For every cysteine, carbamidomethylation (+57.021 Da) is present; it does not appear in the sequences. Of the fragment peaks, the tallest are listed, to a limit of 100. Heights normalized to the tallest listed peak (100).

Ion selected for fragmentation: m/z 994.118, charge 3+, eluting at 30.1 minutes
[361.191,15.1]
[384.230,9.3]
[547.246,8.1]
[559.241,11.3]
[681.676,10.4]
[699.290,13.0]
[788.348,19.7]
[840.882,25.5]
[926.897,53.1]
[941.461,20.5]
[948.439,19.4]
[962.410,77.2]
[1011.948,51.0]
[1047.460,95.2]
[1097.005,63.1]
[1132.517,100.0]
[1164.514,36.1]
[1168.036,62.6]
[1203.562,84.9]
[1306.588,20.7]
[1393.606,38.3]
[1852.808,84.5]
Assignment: SAEESAAAAVAVAGDASESAASESGEKADEGR, probability 0.90
Modified residues: none; Monoisotopic mass: 2979.3177 Da; Matched intensity: 93%; Cleavages seen: 14 of 31; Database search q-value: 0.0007; Order taken from the database: S1-A6, G14-D15, A16-E18, S22-E23, S24-K27, A28-R32
Fragment assignments: 547.246 = y5, 699.290 = b8-H2O, 788.348 = b9, 840.882 = y17++, 926.897 = y19++, 948.439 = y9, 962.410 = y20++, 1011.948 = y21++, 1047.460 = y22++, 1097.005 = y23++, 1132.517 = y24++, 1164.514 = y11, 1168.036 = y25++, 1203.562 = y26++, 1306.588 = y13, 1393.606 = y14, 1852.808 = y19

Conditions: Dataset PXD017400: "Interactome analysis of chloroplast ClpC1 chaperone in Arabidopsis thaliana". The sample was prepared from Arabidopsis thaliana. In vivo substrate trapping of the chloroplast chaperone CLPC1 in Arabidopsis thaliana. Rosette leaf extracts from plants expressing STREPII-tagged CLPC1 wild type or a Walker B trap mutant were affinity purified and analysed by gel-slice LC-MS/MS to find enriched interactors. The sample: material: rosette leaf, StrepTactin affinity eluate. Proteins were digested with trypsin. Spectra were acquired on Q Exactive.